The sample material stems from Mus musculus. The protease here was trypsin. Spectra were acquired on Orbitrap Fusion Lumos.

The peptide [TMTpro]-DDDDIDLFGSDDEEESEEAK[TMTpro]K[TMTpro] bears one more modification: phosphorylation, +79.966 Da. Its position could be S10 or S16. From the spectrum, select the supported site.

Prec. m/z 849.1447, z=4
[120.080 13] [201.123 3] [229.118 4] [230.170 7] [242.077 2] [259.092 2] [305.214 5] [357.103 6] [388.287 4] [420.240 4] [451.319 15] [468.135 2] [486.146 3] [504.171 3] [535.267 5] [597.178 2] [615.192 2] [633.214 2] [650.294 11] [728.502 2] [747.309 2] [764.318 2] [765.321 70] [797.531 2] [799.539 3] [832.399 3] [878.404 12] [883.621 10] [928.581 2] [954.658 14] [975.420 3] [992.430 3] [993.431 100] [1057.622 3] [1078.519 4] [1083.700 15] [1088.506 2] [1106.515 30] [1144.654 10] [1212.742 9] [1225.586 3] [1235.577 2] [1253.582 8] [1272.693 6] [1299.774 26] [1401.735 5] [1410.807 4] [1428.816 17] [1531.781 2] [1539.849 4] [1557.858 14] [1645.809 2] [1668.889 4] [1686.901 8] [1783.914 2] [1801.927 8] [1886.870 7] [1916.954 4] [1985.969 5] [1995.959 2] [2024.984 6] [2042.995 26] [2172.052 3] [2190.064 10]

It is S10, and not S16, that fits y(6) at 1299.774, y(7) at 1428.816 and y(8) at 1557.858. Answer: S10 ([TMTpro]-DDDDIDLFGS[Phospho]DDEEESEEAK[TMTpro]K[TMTpro]).

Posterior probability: 99%
Annotated peaks: y(1) (451.32), y(2) (883.62), y(3) (954.66), y(4) (1083.70), y(5) (1212.74), y(6) (1299.77), y(7) (1428.82), y(8) (1557.86), y(9) (1686.90), y(10) (1801.93), y(11) (1916.95), b(1) (420.24), b(2) (535.27), b(3) (650.29), b(4) (765.32), b(5) (878.40), b(6) (993.43), b(7) (1106.52), b(8) (1253.58), y(7)-18 (1410.81), y(8)-18 (1539.85), y(9)-18 (1668.89), y(10)-18 (1783.91), y(12)-98 (1985.97), y(13)-98 (2043.00), y(14)-98 (2190.06), b(4)-18 (747.31), b(6)-18 (975.42), b(7)-18 (1088.51), b(8)-18 (1235.58), a(7) (1078.52), a(8) (1225.59), internal DI-28 (201.12), internal DI (229.12), internal EE (259.09), Imm-F (120.08), tag ion (305.21)